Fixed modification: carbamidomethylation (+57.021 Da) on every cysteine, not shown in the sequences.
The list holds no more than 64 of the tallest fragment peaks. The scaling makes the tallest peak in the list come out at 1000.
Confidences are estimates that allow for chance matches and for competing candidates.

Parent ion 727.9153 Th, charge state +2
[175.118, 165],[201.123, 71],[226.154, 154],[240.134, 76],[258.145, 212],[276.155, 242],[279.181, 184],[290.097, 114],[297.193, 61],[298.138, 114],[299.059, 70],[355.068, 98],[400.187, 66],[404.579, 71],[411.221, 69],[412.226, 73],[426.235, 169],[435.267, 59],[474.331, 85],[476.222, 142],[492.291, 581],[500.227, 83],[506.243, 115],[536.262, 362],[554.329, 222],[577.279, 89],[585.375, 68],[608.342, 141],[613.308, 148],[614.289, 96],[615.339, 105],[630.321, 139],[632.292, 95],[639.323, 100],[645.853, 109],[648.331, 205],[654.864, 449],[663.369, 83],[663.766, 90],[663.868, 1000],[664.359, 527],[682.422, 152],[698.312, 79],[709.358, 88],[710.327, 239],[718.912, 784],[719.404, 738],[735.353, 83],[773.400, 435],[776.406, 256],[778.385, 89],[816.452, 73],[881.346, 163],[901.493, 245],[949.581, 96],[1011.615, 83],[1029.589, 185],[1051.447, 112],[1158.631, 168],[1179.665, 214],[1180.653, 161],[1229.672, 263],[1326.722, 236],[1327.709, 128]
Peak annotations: {"276.16": "y2+ +EK", "506.24": "y4+ +TE", "577.28": "y5+ +A", "773.40": "y7+ +PV", "901.49": "y8+ +K", "1029.59": "y9+ +K", "1158.63": "y10+ +E", "1229.67": "y11+ +A", "615.34": "y11++", "1326.72": "y12+ +P", "663.87": "y12++", "226.15": "b2+ +KP", "297.19": "b3+ +A", "426.24": "b4+ +E", "554.33": "b5+ +K", "682.42": "b6+ +K", "949.58": "b9+ +PVA", "1179.67": "b11+ +TE", "654.86": "b12++ +E", "258.15": "y2-H2O+", "279.18": "b3-H2O+", "645.85": "b12-H2O++", "718.91": "precursor-H2O++", "719.40": "precursor-NH3++", "298.14": "PAE internal"}
Candidate: KPAEKKPVATEEK
Confidence in the match: 0.99
Calculated mass: 1453.8140 Da
Precursor error: +1.4 ppm
Matched intensity: 55%
Backbone bonds with an ion: 10 of 12
Neutral mass: 1453.816 Da

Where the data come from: The sample analysed here came from Nicotiana benthamiana. Conditions of this sample: material: leaf. Digestion: trypsin. Which instrument and fragmentation? Q Exactive and HCD.